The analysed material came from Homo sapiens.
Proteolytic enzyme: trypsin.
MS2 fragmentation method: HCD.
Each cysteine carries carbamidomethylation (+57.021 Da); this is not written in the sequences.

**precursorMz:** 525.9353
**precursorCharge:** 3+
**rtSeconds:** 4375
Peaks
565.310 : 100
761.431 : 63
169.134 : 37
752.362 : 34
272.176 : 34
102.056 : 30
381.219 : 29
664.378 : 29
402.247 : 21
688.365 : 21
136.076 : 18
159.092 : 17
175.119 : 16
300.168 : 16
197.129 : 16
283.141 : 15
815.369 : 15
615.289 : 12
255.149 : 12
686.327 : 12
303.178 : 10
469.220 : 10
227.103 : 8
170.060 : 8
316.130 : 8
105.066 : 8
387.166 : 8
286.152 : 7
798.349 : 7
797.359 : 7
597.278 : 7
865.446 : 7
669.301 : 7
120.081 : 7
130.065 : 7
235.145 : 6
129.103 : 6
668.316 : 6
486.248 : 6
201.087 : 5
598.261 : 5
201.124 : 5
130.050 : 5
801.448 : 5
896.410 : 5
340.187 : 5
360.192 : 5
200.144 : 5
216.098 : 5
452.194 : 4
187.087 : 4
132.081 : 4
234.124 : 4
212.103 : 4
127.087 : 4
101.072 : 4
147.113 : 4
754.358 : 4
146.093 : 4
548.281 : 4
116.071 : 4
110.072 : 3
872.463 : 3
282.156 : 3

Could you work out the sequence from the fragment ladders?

The neutral mass calculated from the precursor m/z 525.9353 and charge 3+ is 1574.784 Da.

The y-ion series, read from the C-terminus, with a start of 19.018 (water plus a proton):
y1 175.119: +156.101 = R
y2 303.178: +128.059 = Q
y3 402.247: +99.069 = V
y4 565.310: +163.063 = Y
y5 664.378: +99.068 = V
y6 761.431: +97.053 = P
Going from the last y ion to the whole peptide (MH+): 814.36 = a gap (residues unknown)

b series from the N-terminal end, starting value H+ (1.007):
b2 300.168: +299.161 = a gap that may be L/I + W (this step gives no order)
b3 486.248: +186.080 = W
b4 615.289: +129.041 = E
b5 686.327: +71.038 = A
b6 815.369: +129.042 = E

Sequence with mass gaps: {299.161}WEAEPVYVQR.

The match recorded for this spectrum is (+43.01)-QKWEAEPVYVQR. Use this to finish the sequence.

- (+43.01)-QK: calculated 299.159, observed 299.161
Its calculated mass is 1574.784 Da, and the precursor gives 1574.784.

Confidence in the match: 0.99
Peak identities:
101.072  immonium Q
102.056  immonium E
136.076  immonium Y
159.092  immonium W
169.134  internal PV-CO
175.119  y1+
197.129  internal PV
201.087  internal EA
227.103  internal EP
282.156  b2-H2O+
283.141  b2-NH3+
286.152  y2-NH3+
300.168  b2+
303.178  y2+
316.130  internal WE
360.192  internal PVY
381.219  y6++
387.166  internal WEA
402.247  y3+
469.220  b3-NH3+
486.248  b3+
548.281  y4-NH3+
565.310  y4+
597.278  b4-H2O+
598.261  b4-NH3+
615.289  b4+
664.378  y5+
668.316  b5-H2O+
669.301  b5-NH3+
686.327  b5+
761.431  y6+
797.359  b6-H2O+
798.349  b6-NH3+
815.369  b6+
872.463  y7-H2O+